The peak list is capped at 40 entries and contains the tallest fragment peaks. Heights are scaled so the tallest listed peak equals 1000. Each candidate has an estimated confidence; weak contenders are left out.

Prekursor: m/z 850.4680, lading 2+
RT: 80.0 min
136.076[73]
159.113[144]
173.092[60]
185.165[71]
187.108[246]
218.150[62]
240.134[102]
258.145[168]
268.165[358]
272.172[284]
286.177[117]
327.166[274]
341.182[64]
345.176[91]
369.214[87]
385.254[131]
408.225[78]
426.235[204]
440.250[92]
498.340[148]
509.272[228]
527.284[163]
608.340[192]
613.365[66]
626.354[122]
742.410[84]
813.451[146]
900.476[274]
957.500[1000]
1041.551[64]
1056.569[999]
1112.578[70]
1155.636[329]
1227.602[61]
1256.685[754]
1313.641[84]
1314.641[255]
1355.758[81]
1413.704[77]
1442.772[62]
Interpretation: SVASVTVVGSAEDLLPR
Posterior probability: 99%
PTMs: none | Theoretical neutral mass: 1698.9152 Da | Mass error: +3.7 ppm | Explained intensity: 73% | Bonds covered: 14 of 16 | Protein: Putative transcriptional regulator, IclR family (Pden_3231, A1B718) | Precursor neutral mass: 1698.921 Da | Order taken from the database: S1-V2, P16-R17
Identified fragments: y2 (272.172), y3 (385.254), y4 (498.340), y5 (613.365), y6 (742.410), y7 (813.451), y8 (900.476), y9 (957.500), y10 (1056.569), y11 (1155.636), y12 (1256.685), y13 (1355.758), b2 (187.108), b3 (258.145), b4 (345.176), b3-H2O (240.134), b4-H2O (327.166), b5-H2O (426.235), b6-H2O (527.284), b7-H2O (626.354), a2 (159.113)

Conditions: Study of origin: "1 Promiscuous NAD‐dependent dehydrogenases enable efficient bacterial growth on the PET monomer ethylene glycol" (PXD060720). The sample was obtained from Paracoccus denitrificans SD1. Recorded for this sample: material: cells. Digestion was done with trypsin. Setup: Orbitrap Exploris 480, HCD.